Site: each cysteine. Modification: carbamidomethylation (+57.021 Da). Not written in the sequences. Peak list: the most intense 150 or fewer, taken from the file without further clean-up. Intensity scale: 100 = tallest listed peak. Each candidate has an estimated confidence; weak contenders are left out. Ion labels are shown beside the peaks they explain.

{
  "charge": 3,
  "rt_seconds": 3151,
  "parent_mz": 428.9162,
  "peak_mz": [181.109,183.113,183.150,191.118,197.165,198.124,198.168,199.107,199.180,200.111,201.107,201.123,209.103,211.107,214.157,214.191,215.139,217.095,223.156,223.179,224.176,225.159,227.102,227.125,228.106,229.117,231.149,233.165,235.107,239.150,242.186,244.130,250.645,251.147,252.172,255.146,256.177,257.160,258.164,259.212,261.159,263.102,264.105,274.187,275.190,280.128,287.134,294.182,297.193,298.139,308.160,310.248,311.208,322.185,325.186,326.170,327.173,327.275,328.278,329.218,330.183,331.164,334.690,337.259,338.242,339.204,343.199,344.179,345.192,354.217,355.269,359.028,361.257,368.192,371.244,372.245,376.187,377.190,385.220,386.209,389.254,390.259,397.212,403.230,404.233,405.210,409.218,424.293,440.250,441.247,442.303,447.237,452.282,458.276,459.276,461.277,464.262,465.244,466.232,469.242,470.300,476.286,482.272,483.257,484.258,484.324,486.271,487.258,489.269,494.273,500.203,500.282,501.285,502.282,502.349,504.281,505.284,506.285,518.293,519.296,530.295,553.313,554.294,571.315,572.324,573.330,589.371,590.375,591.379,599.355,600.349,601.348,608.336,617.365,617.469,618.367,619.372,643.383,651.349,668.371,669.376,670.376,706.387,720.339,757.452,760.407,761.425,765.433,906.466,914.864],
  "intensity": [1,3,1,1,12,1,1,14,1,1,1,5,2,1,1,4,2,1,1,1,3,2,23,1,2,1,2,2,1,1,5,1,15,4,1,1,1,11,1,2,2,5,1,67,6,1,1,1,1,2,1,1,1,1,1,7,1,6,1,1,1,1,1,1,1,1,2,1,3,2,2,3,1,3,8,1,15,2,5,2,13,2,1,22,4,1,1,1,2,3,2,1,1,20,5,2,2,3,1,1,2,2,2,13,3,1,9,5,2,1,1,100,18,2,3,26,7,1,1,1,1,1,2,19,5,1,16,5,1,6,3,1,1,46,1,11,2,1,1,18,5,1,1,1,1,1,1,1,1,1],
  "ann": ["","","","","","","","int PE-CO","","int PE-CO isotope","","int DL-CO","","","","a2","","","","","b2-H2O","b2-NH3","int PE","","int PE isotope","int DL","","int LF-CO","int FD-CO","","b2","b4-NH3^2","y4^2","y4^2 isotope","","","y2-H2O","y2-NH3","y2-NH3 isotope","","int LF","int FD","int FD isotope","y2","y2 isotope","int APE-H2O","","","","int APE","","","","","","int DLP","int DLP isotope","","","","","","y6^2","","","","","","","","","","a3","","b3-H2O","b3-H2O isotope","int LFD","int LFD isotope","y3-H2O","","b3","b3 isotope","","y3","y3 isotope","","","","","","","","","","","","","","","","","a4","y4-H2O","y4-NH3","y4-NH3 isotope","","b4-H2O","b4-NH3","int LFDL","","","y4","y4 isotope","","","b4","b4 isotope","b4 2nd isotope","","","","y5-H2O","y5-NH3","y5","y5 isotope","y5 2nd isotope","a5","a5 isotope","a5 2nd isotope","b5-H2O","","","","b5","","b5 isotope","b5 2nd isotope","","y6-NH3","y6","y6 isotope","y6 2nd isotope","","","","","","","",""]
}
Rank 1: KLFDLPAPEVR - very high, 99%
Formula: C60H97N15O16
Backbone bonds with an ion: 8 of 10

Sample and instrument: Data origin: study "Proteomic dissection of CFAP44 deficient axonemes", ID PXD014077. Sample organism: Leishmania mexicana MHOM/GT/2001/U1103. Conditions of this sample: strain: MHOM/GT/2001/U1103 Cas9 T7; material: flagellar skeletons (axonemes) of promastigotes; genotype: parental (Cas9 T7); extract: detergent- and salt-insoluble flagellar skeleton fraction. Proteins were cut into peptides with trypsin. Note that the data were acquired on Q Exactive with HCD fragmentation.